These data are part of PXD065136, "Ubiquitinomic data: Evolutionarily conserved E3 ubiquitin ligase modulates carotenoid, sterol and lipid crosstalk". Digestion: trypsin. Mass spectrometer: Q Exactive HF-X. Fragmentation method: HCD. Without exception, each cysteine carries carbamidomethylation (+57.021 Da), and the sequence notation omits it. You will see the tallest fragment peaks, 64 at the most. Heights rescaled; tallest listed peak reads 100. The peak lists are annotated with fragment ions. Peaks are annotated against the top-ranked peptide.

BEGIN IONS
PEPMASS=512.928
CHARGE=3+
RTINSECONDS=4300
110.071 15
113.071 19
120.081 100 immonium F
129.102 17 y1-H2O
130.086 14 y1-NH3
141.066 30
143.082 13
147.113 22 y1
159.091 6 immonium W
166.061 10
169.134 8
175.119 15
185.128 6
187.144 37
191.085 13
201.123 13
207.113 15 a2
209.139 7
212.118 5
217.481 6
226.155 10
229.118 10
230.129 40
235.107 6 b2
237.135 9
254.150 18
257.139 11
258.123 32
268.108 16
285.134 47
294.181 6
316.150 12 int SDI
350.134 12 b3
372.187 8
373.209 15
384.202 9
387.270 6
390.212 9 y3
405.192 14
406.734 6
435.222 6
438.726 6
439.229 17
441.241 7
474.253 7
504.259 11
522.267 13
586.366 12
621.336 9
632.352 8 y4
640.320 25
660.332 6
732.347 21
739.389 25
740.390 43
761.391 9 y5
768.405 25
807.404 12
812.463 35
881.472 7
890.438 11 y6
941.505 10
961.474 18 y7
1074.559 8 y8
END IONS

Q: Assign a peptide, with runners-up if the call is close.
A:
1) FSDILAEEK[GG]GWK	near certain, 99%

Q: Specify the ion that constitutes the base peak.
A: The m/z 120.081 peak is immonium F, meaning the immonium ion of phenylalanine.